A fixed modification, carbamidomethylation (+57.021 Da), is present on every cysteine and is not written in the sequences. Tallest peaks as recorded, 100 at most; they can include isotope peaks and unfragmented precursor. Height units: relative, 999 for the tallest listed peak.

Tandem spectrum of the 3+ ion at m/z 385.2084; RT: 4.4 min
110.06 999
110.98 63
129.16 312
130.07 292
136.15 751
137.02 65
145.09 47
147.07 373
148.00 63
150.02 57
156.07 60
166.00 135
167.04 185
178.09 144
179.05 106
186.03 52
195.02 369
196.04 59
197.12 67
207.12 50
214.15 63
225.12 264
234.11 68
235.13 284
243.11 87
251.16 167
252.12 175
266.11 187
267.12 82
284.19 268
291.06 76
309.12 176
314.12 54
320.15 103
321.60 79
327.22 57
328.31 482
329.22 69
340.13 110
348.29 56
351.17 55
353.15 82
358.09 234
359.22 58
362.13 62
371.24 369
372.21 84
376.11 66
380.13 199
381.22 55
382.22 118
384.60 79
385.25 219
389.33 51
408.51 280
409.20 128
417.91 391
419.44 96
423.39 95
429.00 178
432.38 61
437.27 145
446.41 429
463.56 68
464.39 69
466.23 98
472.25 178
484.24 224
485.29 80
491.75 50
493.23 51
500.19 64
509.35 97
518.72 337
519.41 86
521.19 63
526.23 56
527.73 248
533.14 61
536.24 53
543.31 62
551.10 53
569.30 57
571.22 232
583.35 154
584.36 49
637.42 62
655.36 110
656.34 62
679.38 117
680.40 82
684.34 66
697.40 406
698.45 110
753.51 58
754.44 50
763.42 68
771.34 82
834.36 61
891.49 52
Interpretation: VYGHNVISHK (confidence 0.99)
Elemental formula: C52H80N16O14; Precursor error: -0.5 ppm; Explained intensity: 47%; Bonds covered: 9 of 9; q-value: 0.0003; Taxon: Homo sapiens; Measured neutral mass: 1152.603 Da; Stretches of unproven order: none
Fragment ions: 147.07 -> y1, 284.19 -> y2, 371.24 -> y3, 484.24 -> y4, 583.35 -> y5, 195.02 -> y5³⁺, 697.40 -> y6, 834.36 -> y7, 417.91 -> y7²⁺, 891.49 -> y8, 446.41 -> y8²⁺, 527.73 -> y9²⁺, 320.15 -> b3, 571.22 -> b5, 129.16 -> y1-H2O, 266.11 -> y2-H2O, 353.15 -> y3-H2O, 466.23 -> y4-H2O, 679.38 -> y6-H2O, 235.13 -> a2, 110.06 -> imm(H), 136.15 -> imm(Y), 372.21 -> y3 isotope, 485.29 -> y4 isotope, 584.36 -> y5 isotope, 698.45 -> y6 isotope

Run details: The specimen is from Homo sapiens. Sample conditions: material: skeletal muscle biopsy; clinical group: healthy (no neuromuscular disorder); extract: whole tissue protein lysate, tryptic digest. Proteins were cut into peptides with trypsin. Spectra were acquired by HCD fragmentation; the instrument was Orbitrap Fusion Lumos. MS2 resolution: low (0.5 m/z tolerance).